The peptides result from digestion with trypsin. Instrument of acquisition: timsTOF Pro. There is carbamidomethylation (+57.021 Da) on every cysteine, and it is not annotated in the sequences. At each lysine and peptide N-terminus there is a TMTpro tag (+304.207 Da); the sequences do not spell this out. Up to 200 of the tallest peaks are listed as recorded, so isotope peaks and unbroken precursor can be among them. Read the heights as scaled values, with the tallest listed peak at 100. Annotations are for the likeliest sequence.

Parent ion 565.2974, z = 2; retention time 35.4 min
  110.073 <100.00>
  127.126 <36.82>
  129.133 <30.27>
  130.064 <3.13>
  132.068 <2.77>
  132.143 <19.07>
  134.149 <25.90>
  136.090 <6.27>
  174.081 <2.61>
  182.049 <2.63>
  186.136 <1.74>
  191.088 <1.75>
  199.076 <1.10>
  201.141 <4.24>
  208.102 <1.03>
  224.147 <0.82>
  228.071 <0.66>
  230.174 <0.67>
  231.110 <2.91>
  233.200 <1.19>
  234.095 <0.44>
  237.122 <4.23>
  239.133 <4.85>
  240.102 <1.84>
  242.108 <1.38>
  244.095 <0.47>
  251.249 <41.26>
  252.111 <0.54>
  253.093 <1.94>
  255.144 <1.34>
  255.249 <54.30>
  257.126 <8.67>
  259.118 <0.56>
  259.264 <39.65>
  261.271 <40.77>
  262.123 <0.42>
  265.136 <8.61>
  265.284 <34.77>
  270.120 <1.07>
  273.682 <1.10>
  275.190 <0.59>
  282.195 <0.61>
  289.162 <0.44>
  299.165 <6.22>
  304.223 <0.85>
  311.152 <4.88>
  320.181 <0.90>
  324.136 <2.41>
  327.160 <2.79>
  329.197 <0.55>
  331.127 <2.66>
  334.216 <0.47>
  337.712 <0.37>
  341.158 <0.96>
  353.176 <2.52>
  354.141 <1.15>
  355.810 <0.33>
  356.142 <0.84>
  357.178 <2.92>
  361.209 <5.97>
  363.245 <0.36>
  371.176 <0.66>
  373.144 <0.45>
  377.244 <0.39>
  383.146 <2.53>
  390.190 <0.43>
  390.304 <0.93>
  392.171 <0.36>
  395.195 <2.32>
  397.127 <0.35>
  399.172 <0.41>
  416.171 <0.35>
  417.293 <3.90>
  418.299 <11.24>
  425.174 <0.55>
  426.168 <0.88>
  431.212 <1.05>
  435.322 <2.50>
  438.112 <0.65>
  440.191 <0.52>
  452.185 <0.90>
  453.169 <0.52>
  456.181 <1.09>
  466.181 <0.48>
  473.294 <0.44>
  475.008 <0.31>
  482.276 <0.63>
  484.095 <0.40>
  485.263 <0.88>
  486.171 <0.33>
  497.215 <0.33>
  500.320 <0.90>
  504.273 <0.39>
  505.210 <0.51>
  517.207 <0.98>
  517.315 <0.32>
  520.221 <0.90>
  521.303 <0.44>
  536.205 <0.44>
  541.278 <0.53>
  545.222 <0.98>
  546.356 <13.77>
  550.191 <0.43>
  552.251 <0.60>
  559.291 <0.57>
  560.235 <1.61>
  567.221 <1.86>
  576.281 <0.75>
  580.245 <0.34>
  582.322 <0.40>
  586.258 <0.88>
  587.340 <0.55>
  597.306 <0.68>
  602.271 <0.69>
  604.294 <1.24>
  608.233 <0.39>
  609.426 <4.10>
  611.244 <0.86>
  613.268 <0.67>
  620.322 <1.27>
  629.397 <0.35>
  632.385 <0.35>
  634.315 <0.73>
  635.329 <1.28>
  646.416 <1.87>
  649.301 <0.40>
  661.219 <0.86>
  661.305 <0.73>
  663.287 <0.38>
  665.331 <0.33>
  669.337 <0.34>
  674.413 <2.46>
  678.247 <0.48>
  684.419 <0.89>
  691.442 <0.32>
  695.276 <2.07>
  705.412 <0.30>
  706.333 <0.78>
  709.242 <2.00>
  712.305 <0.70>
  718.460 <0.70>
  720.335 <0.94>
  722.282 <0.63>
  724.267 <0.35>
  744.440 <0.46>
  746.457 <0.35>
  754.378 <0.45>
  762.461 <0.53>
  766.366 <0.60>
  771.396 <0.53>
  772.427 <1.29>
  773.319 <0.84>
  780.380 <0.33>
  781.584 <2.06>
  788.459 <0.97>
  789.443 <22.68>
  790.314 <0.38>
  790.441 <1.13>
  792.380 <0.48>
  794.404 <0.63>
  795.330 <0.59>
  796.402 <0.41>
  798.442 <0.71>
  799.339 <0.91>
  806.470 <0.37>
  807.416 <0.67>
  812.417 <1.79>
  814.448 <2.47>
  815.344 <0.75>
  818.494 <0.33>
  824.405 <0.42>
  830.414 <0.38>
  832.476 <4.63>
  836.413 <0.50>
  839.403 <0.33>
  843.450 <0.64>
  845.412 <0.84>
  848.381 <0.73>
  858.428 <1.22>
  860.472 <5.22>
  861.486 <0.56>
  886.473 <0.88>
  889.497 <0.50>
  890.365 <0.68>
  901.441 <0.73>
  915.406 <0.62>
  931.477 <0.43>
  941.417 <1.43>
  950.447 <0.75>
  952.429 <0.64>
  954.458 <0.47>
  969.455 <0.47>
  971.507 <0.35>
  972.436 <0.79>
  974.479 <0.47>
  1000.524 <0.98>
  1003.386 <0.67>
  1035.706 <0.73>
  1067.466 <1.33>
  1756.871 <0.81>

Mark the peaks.
270.120 → y2+
341.158 → y3+
456.181 → y4+
712.305 → y6+
418.299 → b1+
546.356 → b2+
674.413 → b3+
789.443 → b4+
860.472 → b5+
252.111 → y2-H2O+
253.093 → y2-NH3+
324.136 → y3-NH3+
567.221 → y5-NH3+
695.276 → y6-NH3+
772.427 → b4-NH3+
843.450 → b5-NH3+
390.304 → a1+
646.416 → a3+
452.185 → internal-QDAH
110.073 → H immonium
127.126 → tag reporter
129.133 → tag reporter
132.143 → tag reporter
134.149 → tag reporter
790.441 → b4+ iso1

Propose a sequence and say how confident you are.
LQQDAHN (95%)

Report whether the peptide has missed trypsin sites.
Zero.